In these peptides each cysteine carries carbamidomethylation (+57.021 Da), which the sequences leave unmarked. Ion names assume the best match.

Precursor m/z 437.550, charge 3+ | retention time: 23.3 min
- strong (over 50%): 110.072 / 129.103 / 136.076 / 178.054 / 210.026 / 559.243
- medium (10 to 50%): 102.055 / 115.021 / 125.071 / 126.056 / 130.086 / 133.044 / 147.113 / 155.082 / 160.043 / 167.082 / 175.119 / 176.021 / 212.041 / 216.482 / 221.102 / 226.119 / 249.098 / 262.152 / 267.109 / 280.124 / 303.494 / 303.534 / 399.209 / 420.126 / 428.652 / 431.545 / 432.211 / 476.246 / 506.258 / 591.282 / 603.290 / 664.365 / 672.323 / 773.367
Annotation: y1+ (175.119) | y2+ (262.152) | y3+ (399.209) | y4+ (559.243) | y4++ (280.124) | y5+ (672.323) | y6+ (773.367) | b2+ (267.109) | b2-H2O+ (249.098) | a1+ (102.055) | prec-H2O+++ (431.545) | immonium H (110.072) | immonium C(cam) (133.044)
ID: EHATVTICHSR
Match confidence: 0.99
Modifications: only the fixed ones | Chemical formula: C53H87N19O18S | Calculated mass: 1309.6197 Da | Backbone bonds with an ion: 7 of 10

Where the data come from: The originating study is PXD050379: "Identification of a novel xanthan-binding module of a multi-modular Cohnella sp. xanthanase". The biological material was derived from Cohnella sp. Sample conditions: strain: 56 VKM B-36720; genome: JAZDQE000000000; material: culture supernatant (secretome); extract: in-gel tryptic digest. Enzymatic digestion was performed using trypsin. The fragmentation method was HCD, and the measurements were made on Q Exactive HF.